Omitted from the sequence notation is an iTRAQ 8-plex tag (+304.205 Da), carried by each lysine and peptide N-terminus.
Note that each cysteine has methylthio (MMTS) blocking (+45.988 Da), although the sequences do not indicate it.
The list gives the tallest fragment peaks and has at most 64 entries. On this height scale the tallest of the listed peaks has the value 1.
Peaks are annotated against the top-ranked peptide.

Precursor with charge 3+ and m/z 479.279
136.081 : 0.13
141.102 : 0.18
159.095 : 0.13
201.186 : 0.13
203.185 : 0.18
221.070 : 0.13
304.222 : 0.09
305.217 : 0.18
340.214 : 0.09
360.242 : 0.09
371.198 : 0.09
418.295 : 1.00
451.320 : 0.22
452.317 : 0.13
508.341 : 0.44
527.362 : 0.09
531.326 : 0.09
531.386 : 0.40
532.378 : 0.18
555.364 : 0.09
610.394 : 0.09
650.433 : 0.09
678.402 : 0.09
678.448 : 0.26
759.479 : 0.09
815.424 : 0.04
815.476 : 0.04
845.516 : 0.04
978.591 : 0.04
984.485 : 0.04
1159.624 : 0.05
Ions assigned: 451.320 (y_1); 508.341 (y_2); 418.295 (b_1); 531.386 (b_2); 678.448 (b_3)
Top hit: LLFCTGK
Confidence in the match: 80%
Other contenders: LIFCTGK (prob. 15%)
Leucine and isoleucine cannot be told apart here.

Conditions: This one is from Homo sapiens. The sample: strain: Calu-3; material: cells. Digested with trypsin. Measured on TripleTOF 5600.